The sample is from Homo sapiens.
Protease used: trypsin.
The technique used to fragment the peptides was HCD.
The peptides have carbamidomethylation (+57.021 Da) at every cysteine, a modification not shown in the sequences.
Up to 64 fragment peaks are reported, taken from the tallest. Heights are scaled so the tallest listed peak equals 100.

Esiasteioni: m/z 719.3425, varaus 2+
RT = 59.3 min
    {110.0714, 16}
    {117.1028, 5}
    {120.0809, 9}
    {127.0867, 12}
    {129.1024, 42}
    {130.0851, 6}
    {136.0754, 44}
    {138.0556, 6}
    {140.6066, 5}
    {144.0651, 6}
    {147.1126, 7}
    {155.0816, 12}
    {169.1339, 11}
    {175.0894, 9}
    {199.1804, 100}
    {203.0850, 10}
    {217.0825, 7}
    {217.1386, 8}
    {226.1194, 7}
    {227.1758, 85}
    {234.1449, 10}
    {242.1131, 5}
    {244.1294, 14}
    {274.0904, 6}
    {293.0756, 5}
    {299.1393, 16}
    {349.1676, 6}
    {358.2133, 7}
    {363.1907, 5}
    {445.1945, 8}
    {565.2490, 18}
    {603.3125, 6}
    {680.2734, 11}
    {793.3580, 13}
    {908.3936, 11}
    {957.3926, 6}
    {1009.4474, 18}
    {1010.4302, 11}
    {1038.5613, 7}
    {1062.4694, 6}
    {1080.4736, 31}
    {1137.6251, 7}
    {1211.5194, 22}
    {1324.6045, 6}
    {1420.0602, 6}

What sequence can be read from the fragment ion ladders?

At charge 2+, a precursor m/z of 719.3425 gives a neutral mass of 1436.670 Da.

Start at 19.018 (water plus a proton) and follow the y series from the C-terminus:
y2 234.1449: +215.1271 = perhaps K + S (order unknown)
y3 349.1676: +115.0227 = D
y5 565.2490: +216.0814 = perhaps D + T, or E + S (order unknown)
y6 680.2734: +115.0244 = D
y7 793.3580: +113.0846 = L/I
y8 908.3936: +115.0356 = D
y9 1009.4474: +101.0538 = T
y10 1080.4736: +71.0262 = A
y11 1211.5194: +131.0458 = M
y12 1324.6045: +113.0851 = L/I
MH+ - last y ion: 113.07 = L/I

Start at 1.007 (a proton) and follow the b series from the N-terminus:
b2 227.1758: +226.1685 = a mass that would fit L/I + L/I
b3 358.2133: +131.0375 = M

So far the sequence reads LLMATDLD[216.0814]D[215.1271], with masses in place of the unread parts. Any L could be I.

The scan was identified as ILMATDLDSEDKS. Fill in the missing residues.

216.0814 Da is SE, whose residues add up to 216.075.
215.1271 Da is KS, whose residues add up to 215.127.
Its calculated mass is 1436.670 Da, and the precursor gives 1436.670.

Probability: 99%
Peak annotations: {"175.0894": "MA-CO internal", "199.1804": "a_2", "203.0850": "MA internal", "217.0825": "TD internal", "227.1758": "b_2", "234.1449": "y_2", "244.1294": "DK internal", "349.1676": "y_3", "358.2133": "b_3", "445.1945": "TDLD internal", "565.2490": "y_5", "680.2734": "y_6", "793.3580": "y_7", "908.3936": "y_8", "1009.4474": "y_9", "1062.4694": "y_10-H2O", "1080.4736": "y_10", "1211.5194": "y_11", "1324.6045": "y_12"}